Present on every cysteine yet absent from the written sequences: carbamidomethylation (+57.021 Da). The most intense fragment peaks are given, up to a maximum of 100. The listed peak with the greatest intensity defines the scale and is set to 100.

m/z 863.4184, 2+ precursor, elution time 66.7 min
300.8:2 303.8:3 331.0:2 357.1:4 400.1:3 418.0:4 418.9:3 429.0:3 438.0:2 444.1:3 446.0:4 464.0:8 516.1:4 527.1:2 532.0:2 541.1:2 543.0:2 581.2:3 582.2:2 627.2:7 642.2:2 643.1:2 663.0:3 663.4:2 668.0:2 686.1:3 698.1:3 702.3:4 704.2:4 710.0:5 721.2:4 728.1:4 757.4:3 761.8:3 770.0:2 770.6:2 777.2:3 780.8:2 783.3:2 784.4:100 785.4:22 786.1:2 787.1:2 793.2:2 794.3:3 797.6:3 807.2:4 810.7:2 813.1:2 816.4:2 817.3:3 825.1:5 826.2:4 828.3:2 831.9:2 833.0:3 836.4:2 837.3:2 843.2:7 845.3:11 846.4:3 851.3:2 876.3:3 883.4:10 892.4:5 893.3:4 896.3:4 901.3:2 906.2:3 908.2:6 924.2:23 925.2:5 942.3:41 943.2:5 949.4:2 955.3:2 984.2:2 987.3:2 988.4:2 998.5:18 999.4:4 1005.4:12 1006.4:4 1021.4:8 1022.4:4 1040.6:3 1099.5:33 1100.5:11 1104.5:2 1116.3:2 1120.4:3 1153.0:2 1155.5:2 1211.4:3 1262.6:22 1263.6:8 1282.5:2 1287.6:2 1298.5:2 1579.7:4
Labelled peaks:
784.4  y8
883.4  y9 +V
998.5  y10 +D
1099.5  y11 +T
1262.6  y12 +Y
464.0  b5
627.2  b6 +Y
843.2  b8 +TD
942.3  b9 +V
1282.5  b13
1579.7  b16 +IAI
446.0  b5-H2O
924.2  b9-H2O
1021.4  b10-H2O
785.4  y8 M+1
925.2  b9-H2O M+1
943.2  b9 M+1
999.4  y10 M+1
1022.4  b10-H2O M+1
1100.5  y11 M+1
1263.6  y12 M+1
ID: GGADYYTDVPAGDIAIK
Assignment confidence: secure
Competing matches: none
Modified residues: none
Formula: C77H116N18O27
Theoretical neutral mass: 1724.8257 Da
Mass error: -2.0 ppm
Intensity explained: 59%
Backbone bonds with an ion: 7 of 16
Stretches of unproven order: G1-Y5, P10-D13, I14-I16

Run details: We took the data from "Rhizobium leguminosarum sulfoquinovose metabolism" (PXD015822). Taxonomy: Rhizobium cf. leguminosarum. Protease: trypsin. The fragmentation method was CID, and the measurements were made on LTQ Orbitrap Elite. Fragment m/z values are accurate only to about 0.5.